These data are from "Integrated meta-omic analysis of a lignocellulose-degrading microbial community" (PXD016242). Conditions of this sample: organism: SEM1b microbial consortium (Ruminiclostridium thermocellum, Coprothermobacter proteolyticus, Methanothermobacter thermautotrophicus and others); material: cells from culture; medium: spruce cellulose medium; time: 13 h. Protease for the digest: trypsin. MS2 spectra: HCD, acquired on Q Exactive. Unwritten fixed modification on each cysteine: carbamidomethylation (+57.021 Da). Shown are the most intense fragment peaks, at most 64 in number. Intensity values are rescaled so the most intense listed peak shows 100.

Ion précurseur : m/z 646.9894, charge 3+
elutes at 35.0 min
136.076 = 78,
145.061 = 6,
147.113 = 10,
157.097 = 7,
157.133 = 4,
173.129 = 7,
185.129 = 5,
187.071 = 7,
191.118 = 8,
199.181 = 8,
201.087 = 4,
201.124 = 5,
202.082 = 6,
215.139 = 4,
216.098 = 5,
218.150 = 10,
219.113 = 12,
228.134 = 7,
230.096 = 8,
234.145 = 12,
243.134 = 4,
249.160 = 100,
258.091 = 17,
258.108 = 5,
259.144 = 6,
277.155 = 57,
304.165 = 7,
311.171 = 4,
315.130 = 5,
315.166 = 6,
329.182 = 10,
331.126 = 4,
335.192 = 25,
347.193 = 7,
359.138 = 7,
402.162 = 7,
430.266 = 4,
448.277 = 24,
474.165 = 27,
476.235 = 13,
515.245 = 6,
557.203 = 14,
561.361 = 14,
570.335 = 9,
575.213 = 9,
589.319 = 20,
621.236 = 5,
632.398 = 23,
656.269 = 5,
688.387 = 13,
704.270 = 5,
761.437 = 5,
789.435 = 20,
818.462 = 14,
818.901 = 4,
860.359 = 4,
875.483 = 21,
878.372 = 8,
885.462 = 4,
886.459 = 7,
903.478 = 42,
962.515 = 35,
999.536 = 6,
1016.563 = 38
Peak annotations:
147.113	y1
157.097	b2
202.082	internal SGG
234.145	y2
258.108	internal GEA
304.165	b3
315.130	internal GGEA
331.126	internal SGGE
335.192	y3
359.138	internal PCT
430.266	y4-18
448.277	y4
474.165	internal PCTD
561.361	y5
575.213	internal PCTDT
632.398	y6
761.437	y7
818.462	y8
860.359	b8-18
875.483	y9
878.372	b8
962.515	y10
Best candidate: GVFPCTDTVSGGEAILTSK (confident, 99%)
Molecular formula: C83H135N21O30S
Calculated monoisotopic mass: 1937.9404 Da
Bond coverage: 13 of 18
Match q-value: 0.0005
Taxon: Coprothermobacter proteolyticus
Likely interfering peptide: YLINTVLEEAK, 2+, precursor 646.86. Ions: y2 218.150, b2 277.155, y3 347.193, y4 476.235, y5 589.319, y6 688.387, y7 789.435, y8 903.478, y9 1016.563